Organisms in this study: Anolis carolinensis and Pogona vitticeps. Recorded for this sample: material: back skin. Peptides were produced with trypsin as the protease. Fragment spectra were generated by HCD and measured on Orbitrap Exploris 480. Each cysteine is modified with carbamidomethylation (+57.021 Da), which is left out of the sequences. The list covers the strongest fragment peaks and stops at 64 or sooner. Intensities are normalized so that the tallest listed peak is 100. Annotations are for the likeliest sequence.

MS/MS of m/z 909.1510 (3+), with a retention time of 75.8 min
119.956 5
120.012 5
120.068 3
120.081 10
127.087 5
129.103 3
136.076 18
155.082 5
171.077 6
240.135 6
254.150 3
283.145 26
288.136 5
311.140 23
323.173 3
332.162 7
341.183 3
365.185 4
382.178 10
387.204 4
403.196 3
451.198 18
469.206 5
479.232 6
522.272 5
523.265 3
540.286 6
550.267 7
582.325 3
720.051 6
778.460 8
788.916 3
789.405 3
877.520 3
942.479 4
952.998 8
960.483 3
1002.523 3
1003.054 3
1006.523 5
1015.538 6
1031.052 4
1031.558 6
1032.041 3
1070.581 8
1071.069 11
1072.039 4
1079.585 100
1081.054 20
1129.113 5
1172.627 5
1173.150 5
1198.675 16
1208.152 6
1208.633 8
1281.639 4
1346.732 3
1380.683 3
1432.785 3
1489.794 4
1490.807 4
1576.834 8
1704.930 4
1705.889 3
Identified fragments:
778.460 → y6
877.520 → y7 +V
1198.675 → y10 +PSH
1432.785 → y12 +SF
1489.794 → y13 +G
1576.834 → y14 +S
788.916 → y14²⁺
952.998 → y17²⁺ +SLQ
1031.052 → y19²⁺ +GV
1079.585 → y20²⁺ +P
1129.113 → y21²⁺ +V
1172.627 → y22²⁺ +S
1208.152 → y23²⁺ +A
311.140 → b2 +YF
382.178 → b3 +A
469.206 → b4 +S
1380.683 → b14
129.103 → y1-H2O
1070.581 → y20-H2O²⁺
1071.069 → y20-NH3²⁺
451.198 → b4-H2O
550.267 → b5-H2O
1281.639 → b24-NH3²⁺
283.145 → a2
127.087 → internal PG-CO
155.082 → internal PG
254.150 → internal VPG
332.162 → internal SFP
341.183 → internal SVPG
582.325 → internal PGVSLQ
120.081 → immonium F
136.076 → immonium Y
1031.558 → y19²⁺ M+1
1490.807 → y13 M+1
Candidates:
#1 YFASVPGVSLQSGSFPSHVAYRLQK [almost certain, 99%]
Modifications: none
Elemental formula: C126H189N33O35
Calculated monoisotopic mass: 2724.4024 Da
Precursor mass error: +10.6 ppm
Bond coverage: 13 of 24
Taxon: Pogona vitticeps
Observed mass: 2724.431 Da